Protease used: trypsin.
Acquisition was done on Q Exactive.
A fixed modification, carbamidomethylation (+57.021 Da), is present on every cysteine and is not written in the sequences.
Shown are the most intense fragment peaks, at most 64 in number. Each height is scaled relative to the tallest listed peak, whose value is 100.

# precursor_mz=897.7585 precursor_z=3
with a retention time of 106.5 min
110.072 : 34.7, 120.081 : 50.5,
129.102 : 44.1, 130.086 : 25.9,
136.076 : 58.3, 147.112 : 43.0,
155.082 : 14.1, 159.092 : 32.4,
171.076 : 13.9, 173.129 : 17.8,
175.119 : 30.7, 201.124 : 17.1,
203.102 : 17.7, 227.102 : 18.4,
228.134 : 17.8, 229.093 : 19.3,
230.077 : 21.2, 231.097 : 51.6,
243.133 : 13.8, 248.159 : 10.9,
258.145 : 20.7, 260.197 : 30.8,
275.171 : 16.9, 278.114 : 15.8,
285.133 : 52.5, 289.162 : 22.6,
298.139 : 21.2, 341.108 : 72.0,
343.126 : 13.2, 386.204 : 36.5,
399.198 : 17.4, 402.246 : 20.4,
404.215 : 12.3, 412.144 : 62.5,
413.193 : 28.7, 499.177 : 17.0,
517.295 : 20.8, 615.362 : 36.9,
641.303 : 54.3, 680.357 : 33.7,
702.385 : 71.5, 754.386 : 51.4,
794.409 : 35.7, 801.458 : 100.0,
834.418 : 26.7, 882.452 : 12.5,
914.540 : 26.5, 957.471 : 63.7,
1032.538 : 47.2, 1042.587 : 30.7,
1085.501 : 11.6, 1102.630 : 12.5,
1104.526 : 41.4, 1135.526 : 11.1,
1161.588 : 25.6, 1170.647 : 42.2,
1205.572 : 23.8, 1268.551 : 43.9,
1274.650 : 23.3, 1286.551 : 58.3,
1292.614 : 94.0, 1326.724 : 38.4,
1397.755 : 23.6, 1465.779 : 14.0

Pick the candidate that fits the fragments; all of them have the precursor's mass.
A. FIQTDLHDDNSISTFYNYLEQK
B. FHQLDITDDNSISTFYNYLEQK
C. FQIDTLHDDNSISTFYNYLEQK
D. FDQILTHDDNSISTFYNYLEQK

(B)
b and y ions matched in the spectrum: 12 for A, 16 for B, 12 for C and 12 for D.

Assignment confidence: 0.99
Peak identities: 110.072 immonium H, 120.081 immonium F, 129.102 y1-H2O, 130.086 y1-NH3, 136.076 immonium Y, 147.112 y1, 173.129 internal SI-CO, 201.124 internal SI, 230.077 internal DN, 243.133 internal LE, 258.145 y2-NH3, 275.171 y2, 278.114 internal YN, 285.133 b2, 386.204 y3-H2O, 404.215 y3, 413.193 b3, 517.295 y4, 641.303 b5, 680.357 y5, 754.386 b6, 794.409 y6, 957.471 y7, 1085.501 b9, 1104.526 y8, 1135.526 b19-H2O++, 1205.572 y9, 1268.551 b11-H2O, 1286.551 b11, 1292.614 y10